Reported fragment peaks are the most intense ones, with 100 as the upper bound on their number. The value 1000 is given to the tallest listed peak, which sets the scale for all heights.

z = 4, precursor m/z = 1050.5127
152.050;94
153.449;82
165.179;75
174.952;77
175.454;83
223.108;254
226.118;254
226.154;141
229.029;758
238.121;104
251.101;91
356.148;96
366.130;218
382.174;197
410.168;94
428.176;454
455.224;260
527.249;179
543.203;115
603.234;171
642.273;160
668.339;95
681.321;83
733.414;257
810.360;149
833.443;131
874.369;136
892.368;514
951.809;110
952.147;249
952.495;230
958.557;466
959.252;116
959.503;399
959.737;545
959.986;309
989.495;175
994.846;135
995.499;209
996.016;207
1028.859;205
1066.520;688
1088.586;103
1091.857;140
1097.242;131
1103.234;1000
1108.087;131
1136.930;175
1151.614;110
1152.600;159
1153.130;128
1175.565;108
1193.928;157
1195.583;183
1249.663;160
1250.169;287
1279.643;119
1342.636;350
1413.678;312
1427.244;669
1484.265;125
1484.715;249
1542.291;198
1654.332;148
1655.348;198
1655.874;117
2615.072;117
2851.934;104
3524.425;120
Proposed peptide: SYDPSAGDVPQTQPEEPVSPKPSPTFMELEPKPTTSSIK
Confidence: 0.90
Modified residues: none; Chemical formula: C185H288N44O65S; Calculated monoisotopic mass: 4198.0304 Da; Error: -2.1 ppm; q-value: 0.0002; From protein: Ankyrin-3 (ANK3, Q12955); Position in protein: 2175-2213
Peak identities:
| m/z | ion |
|---|---|
| 733.41 | y7 |
| 958.56 | y9 |
| 995.50 | y18^2 |
| 1108.09 | y20^2 |
| 1151.61 | y21^2 |
| 1249.66 | y23^2 |
| 833.44 | y23^3 |
| 1427.24 | y26^2 |
| 951.81 | y26^3 |
| 1654.33 | y30^2 |
| 1103.23 | y30^3 |
| 251.10 | b2 |
| 366.13 | b3 |
| 892.37 | b9 |
| 603.23 | b6-H2O |
| 874.37 | b9-H2O |
| 223.11 | a2 |
| 428.18 | internal-PSAGD |
| 455.22 | internal-PQTQ |
| 527.25 | internal-PSAGDV |
| 681.32 | internal-PQTQPE |
| 952.15 | y26^3 isotope |
| 1250.17 | y23^2 isotope |

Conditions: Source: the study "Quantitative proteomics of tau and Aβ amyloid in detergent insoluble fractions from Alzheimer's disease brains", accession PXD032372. In terms of species, the sample is from Homo sapiens. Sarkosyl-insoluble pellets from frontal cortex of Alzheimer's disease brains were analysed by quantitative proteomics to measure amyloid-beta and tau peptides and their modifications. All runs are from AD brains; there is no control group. Experimental condition: material: frontal cortex; clinical group: Alzheimer's disease. Peptides were generated by digestion with trypsin. Tandem mass spectra were obtained on Orbitrap Eclipse by means of HCD fragmentation.